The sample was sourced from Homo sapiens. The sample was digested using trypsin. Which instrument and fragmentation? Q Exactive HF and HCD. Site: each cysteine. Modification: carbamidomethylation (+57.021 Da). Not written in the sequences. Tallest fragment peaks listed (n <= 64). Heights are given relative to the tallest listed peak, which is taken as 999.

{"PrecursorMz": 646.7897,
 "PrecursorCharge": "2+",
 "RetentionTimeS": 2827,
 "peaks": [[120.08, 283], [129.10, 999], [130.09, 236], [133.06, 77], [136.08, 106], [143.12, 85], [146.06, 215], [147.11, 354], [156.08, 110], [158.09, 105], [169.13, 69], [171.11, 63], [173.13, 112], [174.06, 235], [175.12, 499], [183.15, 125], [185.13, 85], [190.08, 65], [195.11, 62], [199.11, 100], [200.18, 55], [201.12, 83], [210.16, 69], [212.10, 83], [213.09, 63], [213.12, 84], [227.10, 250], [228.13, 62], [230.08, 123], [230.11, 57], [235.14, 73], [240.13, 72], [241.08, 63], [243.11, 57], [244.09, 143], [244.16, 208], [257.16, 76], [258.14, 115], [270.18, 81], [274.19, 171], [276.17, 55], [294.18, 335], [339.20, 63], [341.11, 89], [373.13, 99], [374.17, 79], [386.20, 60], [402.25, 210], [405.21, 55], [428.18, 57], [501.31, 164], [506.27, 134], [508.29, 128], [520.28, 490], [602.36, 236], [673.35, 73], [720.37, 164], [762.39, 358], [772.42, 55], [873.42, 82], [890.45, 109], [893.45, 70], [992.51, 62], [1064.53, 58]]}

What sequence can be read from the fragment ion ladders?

The precursor at m/z 646.7897 with charge 2+ has a neutral mass of 1291.565 Da.

The y ladder begins at 19.018 (water plus a proton) and is read from the C-terminus:
y1 175.12: +156.10 = R
y2 274.19: +99.07 = V
y3 402.25: +128.06 = Q
y4 501.31: +99.06 = V
y5 602.36: +101.05 = T
y6 762.39: +160.03 = C(+57.02)
y7 890.45: +128.06 = Q
From the final y ion to the full peptide (MH+): 402.12 = a stretch that the mass alone does not identify

The steps fix <402.12>QCTVQVR, where a mass stands for residues that they leave open.

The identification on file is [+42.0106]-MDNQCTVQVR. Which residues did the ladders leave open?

Gap 402.12 -> [+42.0106]-MDN (402.121)
The peptide's calculated mass is 1291.565 Da.

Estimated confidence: 0.99
Peaks accounted for:
ion	m/z
a1	146.06
y1-NH3	158.09
b1	174.06
y1	175.12
y2-NH3	257.16
y2	274.19
y3	402.25
y4	501.31
y5	602.36
y6	762.39
y7-NH3	873.42
y7	890.45